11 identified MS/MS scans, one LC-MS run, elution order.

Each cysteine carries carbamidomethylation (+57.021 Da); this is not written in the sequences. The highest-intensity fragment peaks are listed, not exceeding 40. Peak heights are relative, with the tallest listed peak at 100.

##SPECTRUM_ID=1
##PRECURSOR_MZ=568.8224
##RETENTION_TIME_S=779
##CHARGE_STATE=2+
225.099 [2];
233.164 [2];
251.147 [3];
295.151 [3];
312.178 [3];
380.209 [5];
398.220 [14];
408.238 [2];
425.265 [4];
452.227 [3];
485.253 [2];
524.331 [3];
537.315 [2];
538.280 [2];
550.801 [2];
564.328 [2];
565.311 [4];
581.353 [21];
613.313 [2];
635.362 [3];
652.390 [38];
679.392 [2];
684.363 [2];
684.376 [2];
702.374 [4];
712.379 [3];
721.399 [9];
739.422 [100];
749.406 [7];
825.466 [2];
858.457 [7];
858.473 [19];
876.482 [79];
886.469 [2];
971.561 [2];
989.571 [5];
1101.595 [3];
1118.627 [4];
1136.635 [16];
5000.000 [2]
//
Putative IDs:
1) FIHSAGVIHR (confidence 95%)
Mods: none | Chemical formula: C52H81N17O12 | Precursor mass error: +4.6 ppm | Neutral mass: 1135.630 Da
Fragment matches: y7 (739.422); y8 (876.482); y6 (652.390); y5 (581.353); y8-H2O (858.473); precursor (1136.635); b3 (398.220); b3-H2O (380.209); y9 (989.571); y3 (425.265); b7 (712.379); y2-NH3 (295.151); y6-NH3 (635.362); y4 (524.331); y2 (312.178); b4 (485.253); y9-H2O (971.561); b5-H2O (538.280); y5-NH3 (564.328); b6 (613.313); a2 (233.164); y3-NH3 (408.238); b8 (825.466); HS internal (225.099)

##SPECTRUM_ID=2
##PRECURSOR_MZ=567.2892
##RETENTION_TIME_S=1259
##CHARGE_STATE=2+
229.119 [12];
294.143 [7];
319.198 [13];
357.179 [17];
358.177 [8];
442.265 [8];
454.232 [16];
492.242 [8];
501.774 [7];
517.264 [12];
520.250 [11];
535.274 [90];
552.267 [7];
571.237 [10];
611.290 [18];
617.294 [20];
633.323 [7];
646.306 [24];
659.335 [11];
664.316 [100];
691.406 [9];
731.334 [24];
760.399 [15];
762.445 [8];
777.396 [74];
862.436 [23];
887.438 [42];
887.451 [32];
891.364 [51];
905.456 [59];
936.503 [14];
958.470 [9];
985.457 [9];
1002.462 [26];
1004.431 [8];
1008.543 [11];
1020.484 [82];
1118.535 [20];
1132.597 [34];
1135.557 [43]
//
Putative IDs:
1) LDQLESEATK (confidence 99%)
Mods: none | Chemical formula: C47H80N12O20 | Precursor mass error: +2.3 ppm | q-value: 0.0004 | Neutral mass: 1132.564 Da
Fragment matches: y6 (664.316); y5 (535.274); y9 (1020.484); y7 (777.396); y8 (905.456); y8-H2O (887.451); y6-H2O (646.306); b3 (357.179); y3 (319.198); y5-H2O (517.264); b2 (229.119)

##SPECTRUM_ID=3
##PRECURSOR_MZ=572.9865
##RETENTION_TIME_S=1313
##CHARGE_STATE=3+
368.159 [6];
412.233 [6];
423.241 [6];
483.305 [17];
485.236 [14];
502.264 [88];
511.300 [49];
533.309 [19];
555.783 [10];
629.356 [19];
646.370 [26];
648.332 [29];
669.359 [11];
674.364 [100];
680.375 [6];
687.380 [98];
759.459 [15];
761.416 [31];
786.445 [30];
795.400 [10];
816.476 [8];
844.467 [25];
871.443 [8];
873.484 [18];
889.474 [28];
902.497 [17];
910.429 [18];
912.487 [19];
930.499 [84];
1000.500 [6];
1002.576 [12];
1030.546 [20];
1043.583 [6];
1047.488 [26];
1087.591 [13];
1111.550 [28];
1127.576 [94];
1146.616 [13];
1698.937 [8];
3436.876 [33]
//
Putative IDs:
1) RPASVYIGSVGKPTER (confidence 99%)
Mods: none | Chemical formula: C75H125N23O23 | Precursor mass error: +3.4 ppm | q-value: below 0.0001 | Neutral mass: 1715.938 Da
Fragment matches: b6 (674.364); y6 (687.380); y4 (502.264); y9 (930.499); b5 (511.300); y7 (786.445); a6 (646.370); b8 (844.467); y9-H2O (912.487); y8 (873.484); a5 (483.305); y4-NH3 (485.236); b11 (1087.591); y6-H2O (669.359); a8 (816.476); y10 (1043.583); b4 (412.233)

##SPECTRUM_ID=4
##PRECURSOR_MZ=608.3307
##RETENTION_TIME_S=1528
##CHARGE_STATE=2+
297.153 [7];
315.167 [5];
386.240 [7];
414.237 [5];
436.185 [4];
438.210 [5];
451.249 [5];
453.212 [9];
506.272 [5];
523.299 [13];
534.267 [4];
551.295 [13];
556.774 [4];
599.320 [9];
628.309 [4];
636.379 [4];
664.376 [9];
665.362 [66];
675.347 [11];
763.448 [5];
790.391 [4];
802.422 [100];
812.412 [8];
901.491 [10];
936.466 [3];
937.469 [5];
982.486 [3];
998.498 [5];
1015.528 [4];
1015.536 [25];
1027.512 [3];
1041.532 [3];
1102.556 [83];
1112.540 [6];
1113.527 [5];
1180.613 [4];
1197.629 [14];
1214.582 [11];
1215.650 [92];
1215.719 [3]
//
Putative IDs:
1) ISNVHIVYDR (confidence 99%)
Mods: none | Chemical formula: C54H86N16O16 | Precursor mass error: +5.0 ppm | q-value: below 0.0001 | Neutral mass: 1214.647 Da
Fragment matches: y6 (802.422); precursor (1215.650); y9 (1102.556); y5 (665.362); b5 (551.295); a5 (523.299); y7 (901.491); b6 (664.376); y3 (453.212); precursor-H2O++ (599.320); a4 (386.240); b3-H2O (297.153); y7++ (451.249); b7 (763.448); b4 (414.237); SNVH internal (438.210); b3 (315.167); y8-NH3 (998.498); b5-NH3 (534.267); y8 (1015.528); y3-NH3 (436.185); a6 (636.379); b9 (1041.532)

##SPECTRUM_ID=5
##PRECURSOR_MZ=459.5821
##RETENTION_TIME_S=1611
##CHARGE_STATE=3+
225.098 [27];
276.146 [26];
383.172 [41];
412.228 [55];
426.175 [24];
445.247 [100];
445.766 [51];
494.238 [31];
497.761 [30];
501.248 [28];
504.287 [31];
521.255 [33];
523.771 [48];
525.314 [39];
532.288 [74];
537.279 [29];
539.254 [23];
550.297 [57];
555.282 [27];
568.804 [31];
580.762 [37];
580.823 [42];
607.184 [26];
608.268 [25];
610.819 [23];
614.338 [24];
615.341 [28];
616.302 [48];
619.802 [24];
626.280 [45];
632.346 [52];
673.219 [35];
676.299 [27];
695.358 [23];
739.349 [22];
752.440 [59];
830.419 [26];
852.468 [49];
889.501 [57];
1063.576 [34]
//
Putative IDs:
1) (+42.01)-ASISSHNILHQK (confidence 99%)
Mods: acetylation on the N-terminus | Chemical formula: C59H97N19O19 | Precursor mass error: +2.7 ppm | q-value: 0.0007 | Source protein: Saicars (B3G3Y1) | Neutral mass: 1375.724 Da
Fragment matches: y7++ (445.247); y9++ (532.288); y6 (752.440); y7 (889.501); y3 (412.228); y11++ (632.346); y9-NH3++ (523.771); y4 (525.314); y9 (1063.576); SSHN internal (426.175); b7 (739.349)

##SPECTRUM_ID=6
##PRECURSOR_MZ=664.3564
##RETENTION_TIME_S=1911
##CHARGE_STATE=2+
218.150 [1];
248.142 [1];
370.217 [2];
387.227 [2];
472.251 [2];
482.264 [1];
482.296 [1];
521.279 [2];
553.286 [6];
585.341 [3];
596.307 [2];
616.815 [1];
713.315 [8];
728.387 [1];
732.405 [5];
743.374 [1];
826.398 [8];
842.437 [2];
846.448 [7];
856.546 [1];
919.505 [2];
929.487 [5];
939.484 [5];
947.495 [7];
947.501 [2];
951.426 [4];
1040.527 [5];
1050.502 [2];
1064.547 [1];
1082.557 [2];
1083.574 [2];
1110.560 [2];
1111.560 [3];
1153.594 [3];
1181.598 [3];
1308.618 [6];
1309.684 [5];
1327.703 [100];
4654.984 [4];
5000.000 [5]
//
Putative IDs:
1) SRVEIFNTYAK (confidence 99%)
Mods: none | Chemical formula: C60H94N16O18 | Precursor mass error: +3.8 ppm | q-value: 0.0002 | Neutral mass: 1326.698 Da
Fragment matches: precursor (1327.703); b8 (947.495); b7 (846.448); b6 (732.405); b8-H2O (929.487); b10 (1181.598); b5 (585.341); y5 (596.307); a8 (919.505); b4 (472.251); b9 (1110.560); y4 (482.264); y2 (218.150); y6 (743.374)

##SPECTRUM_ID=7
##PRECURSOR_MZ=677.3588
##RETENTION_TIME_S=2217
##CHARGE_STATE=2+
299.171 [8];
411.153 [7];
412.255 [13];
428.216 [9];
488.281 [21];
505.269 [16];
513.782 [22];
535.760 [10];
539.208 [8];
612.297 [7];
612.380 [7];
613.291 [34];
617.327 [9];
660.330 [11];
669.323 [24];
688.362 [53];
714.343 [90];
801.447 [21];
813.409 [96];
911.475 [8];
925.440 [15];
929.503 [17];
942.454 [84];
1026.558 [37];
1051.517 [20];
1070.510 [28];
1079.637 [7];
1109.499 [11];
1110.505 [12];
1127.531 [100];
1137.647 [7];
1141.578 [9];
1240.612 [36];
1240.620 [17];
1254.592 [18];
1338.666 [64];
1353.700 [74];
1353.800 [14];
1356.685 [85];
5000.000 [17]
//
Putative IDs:
1) ILGQEVTSSYTR (confidence 99%)
Mods: none | Chemical formula: C58H96N16O21 | Precursor mass error: +7.0 ppm | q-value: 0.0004 | Neutral mass: 1352.703 Da
Fragment matches: y10 (1127.531); y7 (813.409); y6 (714.343); y8 (942.454); precursor (1353.700); y5 (613.291); y9 (1070.510); y11 (1240.620); b4 (412.255); y10-NH3 (1110.505); y9++ (535.760); LGQE internal (428.216); LGQ internal (299.171); y11-NH3++ (612.297)

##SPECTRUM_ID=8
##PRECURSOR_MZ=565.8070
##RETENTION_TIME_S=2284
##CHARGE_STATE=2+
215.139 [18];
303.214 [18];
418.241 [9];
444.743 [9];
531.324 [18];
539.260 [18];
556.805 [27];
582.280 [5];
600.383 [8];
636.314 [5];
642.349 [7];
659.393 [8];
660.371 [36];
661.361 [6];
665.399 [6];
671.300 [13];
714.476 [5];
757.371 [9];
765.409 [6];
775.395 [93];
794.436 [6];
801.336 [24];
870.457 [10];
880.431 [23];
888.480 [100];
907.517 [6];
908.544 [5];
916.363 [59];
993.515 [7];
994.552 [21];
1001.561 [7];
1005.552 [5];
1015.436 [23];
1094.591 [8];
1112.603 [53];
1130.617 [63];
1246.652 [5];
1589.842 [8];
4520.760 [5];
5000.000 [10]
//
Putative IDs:
1) EILDELDKR (confidence 99%)
Mods: none | Chemical formula: C48H83N13O18 | Precursor mass error: +1.4 ppm | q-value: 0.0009 | Neutral mass: 1129.599 Da
Fragment matches: y7 (888.480); y6 (775.395); y5 (660.371); precursor-H2O++ (556.805); y4 (531.324); y2 (303.214); a2 (215.139); y3 (418.241); y7++ (444.743); y8 (1001.561); b5-H2O (582.280)

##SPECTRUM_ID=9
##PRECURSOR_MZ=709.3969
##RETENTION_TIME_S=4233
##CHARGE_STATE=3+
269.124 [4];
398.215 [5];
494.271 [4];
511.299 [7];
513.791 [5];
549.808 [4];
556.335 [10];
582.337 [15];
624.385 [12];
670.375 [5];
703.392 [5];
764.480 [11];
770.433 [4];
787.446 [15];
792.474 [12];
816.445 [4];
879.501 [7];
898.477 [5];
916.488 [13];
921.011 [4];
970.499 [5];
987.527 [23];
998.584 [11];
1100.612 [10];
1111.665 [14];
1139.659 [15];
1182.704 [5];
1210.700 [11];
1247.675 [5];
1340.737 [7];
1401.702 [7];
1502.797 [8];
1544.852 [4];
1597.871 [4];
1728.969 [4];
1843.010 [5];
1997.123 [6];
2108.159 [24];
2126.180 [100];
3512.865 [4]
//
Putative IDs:
1) ERPAKPISFLAEYLLNHK (confidence 99%)
Mods: none | Chemical formula: C99H156N26O26 | Precursor mass error: +0.2 ppm | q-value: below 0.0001 | Neutral mass: 2125.169 Da
Fragment matches: precursor (2126.180); y8 (987.527); b5 (582.337); b10 (1139.659); y6 (787.446); a10 (1111.665); y7 (916.488); b7 (792.474); y5 (624.385); a7 (764.480); b11 (1210.700); y9 (1100.612); b13 (1502.797); b8 (879.501); y4 (511.299); y17 (1997.123); y8-NH3 (970.499); a11 (1182.704); precursor-H2O+++ (703.392); b9++ (513.791); y3 (398.215); b12++ (670.375); y10 (1247.675); b16 (1843.010); y7-H2O (898.477); y13 (1544.852); b14-H2O (1597.871); b2-NH3 (269.124); y16++ (921.011); y8++ (494.271); b15 (1728.969)

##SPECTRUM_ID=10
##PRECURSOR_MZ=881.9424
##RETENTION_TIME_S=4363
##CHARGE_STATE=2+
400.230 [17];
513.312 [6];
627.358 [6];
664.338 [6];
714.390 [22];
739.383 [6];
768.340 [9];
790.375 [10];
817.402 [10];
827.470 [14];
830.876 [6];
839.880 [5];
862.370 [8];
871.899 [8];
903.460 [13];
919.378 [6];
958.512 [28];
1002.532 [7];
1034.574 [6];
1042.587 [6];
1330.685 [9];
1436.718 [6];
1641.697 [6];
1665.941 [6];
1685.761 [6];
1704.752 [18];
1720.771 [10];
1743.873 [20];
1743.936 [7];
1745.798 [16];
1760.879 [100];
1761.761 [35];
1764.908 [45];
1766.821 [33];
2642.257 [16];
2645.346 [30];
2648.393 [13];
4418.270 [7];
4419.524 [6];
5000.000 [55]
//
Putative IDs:
1) MGNGAFNLMISNLPQR (confidence 90%)
Mods: none | Chemical formula: C75H123N23O22S2 | Precursor mass error: +2.7 ppm | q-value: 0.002 | Neutral mass: 1761.870 Da
Fragment matches: y8 (958.512); y6 (714.390); y3 (400.230); y7 (827.470); y5 (627.358); y4 (513.312); b9-NH3 (919.378)

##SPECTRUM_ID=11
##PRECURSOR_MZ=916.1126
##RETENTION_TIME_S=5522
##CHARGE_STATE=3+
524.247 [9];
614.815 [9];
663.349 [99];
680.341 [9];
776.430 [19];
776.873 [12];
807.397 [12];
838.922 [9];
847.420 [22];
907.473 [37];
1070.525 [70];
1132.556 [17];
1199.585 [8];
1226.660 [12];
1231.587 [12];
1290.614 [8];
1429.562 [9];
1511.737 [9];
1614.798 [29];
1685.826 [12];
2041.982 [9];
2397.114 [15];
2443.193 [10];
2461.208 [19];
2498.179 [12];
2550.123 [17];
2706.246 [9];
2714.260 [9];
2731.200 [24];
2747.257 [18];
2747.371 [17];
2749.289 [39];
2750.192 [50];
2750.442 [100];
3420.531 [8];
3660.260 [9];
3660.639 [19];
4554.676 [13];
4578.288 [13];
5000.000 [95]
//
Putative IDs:
1) DGIPIYTTEAAPINGYYMIPVYER (confidence 90%)
Mods: none | Chemical formula: C127H188N28O38S | Precursor mass error: -7.3 ppm | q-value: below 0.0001 | Neutral mass: 2745.316 Da
Fragment matches: y5 (663.349); y8 (1070.525); y7 (907.473); y13 (1614.798); y21 (2461.208); y6 (776.430); b11 (1132.556); y14 (1685.826); b22 (2443.193); y10 (1290.614)

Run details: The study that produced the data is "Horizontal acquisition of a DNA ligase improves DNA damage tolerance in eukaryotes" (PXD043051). The sample originates from Adineta vaga. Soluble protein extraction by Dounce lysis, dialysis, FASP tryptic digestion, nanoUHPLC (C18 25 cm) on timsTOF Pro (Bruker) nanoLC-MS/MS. Protease used: trypsin. Mass spectrometer: timsTOF Pro.